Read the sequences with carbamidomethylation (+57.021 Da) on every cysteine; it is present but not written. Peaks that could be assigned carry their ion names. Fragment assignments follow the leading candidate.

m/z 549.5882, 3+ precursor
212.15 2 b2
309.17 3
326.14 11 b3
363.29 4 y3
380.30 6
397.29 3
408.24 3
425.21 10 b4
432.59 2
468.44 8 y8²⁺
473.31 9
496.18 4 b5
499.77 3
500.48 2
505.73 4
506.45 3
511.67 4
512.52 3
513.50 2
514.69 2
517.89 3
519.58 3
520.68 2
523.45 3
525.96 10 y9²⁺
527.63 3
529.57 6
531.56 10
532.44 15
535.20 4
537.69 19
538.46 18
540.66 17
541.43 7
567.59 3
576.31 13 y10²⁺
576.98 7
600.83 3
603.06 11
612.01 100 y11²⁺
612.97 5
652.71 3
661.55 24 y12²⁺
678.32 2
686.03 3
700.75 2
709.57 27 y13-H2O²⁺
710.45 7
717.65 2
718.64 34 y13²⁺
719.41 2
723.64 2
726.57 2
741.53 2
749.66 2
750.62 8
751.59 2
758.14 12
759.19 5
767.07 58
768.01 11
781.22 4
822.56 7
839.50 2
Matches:
1) (+26)-ANNVATDANHSYTSR (0.80)
Measured neutral mass: 1645.743 Da

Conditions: Origin (species): Staphylococcus aureus subsp. aureus str. Newman. Digestion was done with trypsin. The spectra were recorded with CID fragmentation. Fragment masses are of low resolution, good to about 0.5 m/z.